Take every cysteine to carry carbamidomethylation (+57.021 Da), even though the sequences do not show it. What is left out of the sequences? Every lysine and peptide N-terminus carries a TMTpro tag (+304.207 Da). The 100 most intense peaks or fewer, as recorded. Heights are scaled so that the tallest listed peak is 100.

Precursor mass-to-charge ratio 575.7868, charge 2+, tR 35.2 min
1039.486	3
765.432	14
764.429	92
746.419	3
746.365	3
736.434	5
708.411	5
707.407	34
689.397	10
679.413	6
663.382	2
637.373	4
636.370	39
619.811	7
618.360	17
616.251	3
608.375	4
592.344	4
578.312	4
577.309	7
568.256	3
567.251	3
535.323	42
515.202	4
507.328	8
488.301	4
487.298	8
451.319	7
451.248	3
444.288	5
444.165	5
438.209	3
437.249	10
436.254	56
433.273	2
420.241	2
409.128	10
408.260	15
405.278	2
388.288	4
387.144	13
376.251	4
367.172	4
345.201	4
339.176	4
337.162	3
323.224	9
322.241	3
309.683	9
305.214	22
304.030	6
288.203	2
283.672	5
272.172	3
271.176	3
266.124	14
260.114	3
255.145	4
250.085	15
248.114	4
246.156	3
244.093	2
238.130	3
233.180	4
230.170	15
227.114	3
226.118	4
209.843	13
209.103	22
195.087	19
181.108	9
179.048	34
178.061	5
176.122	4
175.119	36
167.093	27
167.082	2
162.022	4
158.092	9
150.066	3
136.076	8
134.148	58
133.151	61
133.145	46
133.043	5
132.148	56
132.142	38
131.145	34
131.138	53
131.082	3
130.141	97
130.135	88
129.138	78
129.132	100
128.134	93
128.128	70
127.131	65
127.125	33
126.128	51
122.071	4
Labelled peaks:
* 179.048 = y1
* 250.085 = y2
* 387.144 = y3
* 444.165 = y4
* 515.202 = y5
* 616.251 = y6
* 436.254 = b1
* 535.323 = b2
* 636.370 = b3
* 707.407 = b4
* 764.429 = b5
* 451.248 = b6^2
* 618.360 = b3-H2O
* 689.397 = b4-H2O
* 746.419 = b5-H2O
* 408.260 = a1
* 507.328 = a2
* 608.375 = a3
* 679.413 = a4
* 736.434 = a5
* 167.093 = int GH-CO
* 181.108 = int HA-CO
* 195.087 = int GH
* 209.103 = int HA
* 266.124 = int AGH
* 337.162 = int AGHA
* 367.172 = int TAGH
* 133.043 = imm. C(cam)
* 305.214 = whole tag
* 126.128 = reporter ion
* 127.125 = reporter ion
* 127.131 = reporter ion
* 128.128 = reporter ion
* 128.134 = reporter ion
* 129.132 = reporter ion
* 129.138 = reporter ion
* 130.135 = reporter ion
* 130.141 = reporter ion
* 131.138 = reporter ion
* 131.145 = reporter ion
* 132.142 = reporter ion
* 132.148 = reporter ion
* 133.145 = reporter ion
* 133.151 = reporter ion
* 134.148 = reporter ion
* 637.373 = b3 M+1
* 708.411 = b4 M+1
* 765.432 = b5 M+1
Peptide candidates: {"MVTAGHAC": "secure, 99%"}
PTMs: only the fixed ones
Share of listed intensity explained: 85%
Bond coverage: 7 of 7
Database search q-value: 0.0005
Organism: Rattus norvegicus
Peptide ends: one end was not made by the enzyme

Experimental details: The analysed material came from Rattus norvegicus. Recorded for this sample: strain: Wistar (RjHan:WI), male; material: liver; fraction: 2. Digestion of the proteins employed trypsin. Run on Q Exactive HF, fragmented with HCD.